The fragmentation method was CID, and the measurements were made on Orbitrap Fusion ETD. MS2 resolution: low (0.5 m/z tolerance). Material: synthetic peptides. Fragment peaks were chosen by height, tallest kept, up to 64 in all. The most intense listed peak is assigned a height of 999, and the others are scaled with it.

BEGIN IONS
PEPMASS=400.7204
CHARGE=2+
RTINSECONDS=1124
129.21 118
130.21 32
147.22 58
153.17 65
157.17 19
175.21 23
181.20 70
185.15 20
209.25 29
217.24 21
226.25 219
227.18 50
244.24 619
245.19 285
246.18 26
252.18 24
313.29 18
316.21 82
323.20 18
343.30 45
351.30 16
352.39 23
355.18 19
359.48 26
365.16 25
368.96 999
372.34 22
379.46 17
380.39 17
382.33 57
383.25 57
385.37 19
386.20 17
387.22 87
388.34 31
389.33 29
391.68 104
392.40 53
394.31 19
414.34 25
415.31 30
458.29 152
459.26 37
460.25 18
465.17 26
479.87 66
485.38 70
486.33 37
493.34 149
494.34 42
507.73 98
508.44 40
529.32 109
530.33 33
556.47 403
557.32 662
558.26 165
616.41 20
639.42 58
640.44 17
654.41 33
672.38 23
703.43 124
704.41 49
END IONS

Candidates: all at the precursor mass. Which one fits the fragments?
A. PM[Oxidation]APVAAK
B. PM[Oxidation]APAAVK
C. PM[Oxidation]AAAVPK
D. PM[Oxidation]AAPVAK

C, PM[Oxidation]AAAVPK.

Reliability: 0.99
Peak annotations: y1-H2O+ = 129.21 | y1+ = 147.22 | a2+ = 217.24 | y2-H2O+ = 226.25 | y2+ = 244.24 | b2+ = 245.19 | b3+ = 316.21 | y3+ = 343.30 | b4+ = 387.22 | b4+ 13C = 388.34 | precursor-H2O++ = 391.68 | y4+ = 414.34 | b5+ = 458.29 | b5+ 13C = 459.26 | y5+ = 485.38 | a6+ = 529.32 | y6+ = 556.47 | b6+ = 557.32 | b6+ 13C = 558.26 | b7+ = 654.41 | y7+ = 703.43 | y7+ 13C = 704.41